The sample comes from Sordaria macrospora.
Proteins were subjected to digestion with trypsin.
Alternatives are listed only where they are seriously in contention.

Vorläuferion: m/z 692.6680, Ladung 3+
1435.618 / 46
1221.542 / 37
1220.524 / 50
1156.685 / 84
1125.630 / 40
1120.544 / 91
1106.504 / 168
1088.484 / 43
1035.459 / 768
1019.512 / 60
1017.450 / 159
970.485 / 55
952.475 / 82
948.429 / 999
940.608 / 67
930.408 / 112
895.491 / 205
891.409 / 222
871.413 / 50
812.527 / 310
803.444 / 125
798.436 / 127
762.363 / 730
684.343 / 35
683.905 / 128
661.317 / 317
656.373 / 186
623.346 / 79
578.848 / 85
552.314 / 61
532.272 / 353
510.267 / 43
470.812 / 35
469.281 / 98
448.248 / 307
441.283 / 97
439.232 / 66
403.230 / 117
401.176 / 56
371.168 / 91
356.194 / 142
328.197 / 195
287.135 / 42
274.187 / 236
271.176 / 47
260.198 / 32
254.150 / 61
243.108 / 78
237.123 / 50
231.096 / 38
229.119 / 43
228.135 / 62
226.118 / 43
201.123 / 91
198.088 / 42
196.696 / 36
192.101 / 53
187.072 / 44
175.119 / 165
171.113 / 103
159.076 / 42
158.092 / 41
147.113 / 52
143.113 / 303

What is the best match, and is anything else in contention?
GIGGALTAGGTNASGETEEEVR - confident

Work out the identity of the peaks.
m/z 158.092: y1-NH3
m/z 159.076: internal GT
m/z 171.113: b2
m/z 175.119: y1
m/z 187.072: internal GE
m/z 201.123: internal EV-CO
m/z 228.135: b3
m/z 229.119: internal EV
m/z 231.096: internal ET
m/z 274.187: y2
m/z 287.135: internal TNA
m/z 328.197: a5
m/z 356.194: b5
m/z 403.230: y3
m/z 441.283: a6
m/z 469.281: b6
m/z 532.272: y4
m/z 552.314: b7-H2O
m/z 623.346: b8-H2O
m/z 661.317: y5
m/z 762.363: y6
m/z 891.409: y7
m/z 930.408: y8-H2O
m/z 948.429: y8
m/z 952.475: b12-H2O
m/z 970.485: b12
m/z 1017.450: y9-H2O
m/z 1035.459: y9
m/z 1088.484: y10-H2O
m/z 1106.504: y10
m/z 1435.618: y14

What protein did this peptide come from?
CCR4-Not complex 3'-5'-exoribonuclease subunit Ccr4 (SMACR_09140, A0A8S8ZS29), residues 208 to 229.

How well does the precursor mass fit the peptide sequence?
Against the calculated m/z of 692.6662, the error is +2.6 ppm.

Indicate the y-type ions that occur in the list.
y1, y2, y3, y4, y5, y6, y7, y8, y9, y10 and y14.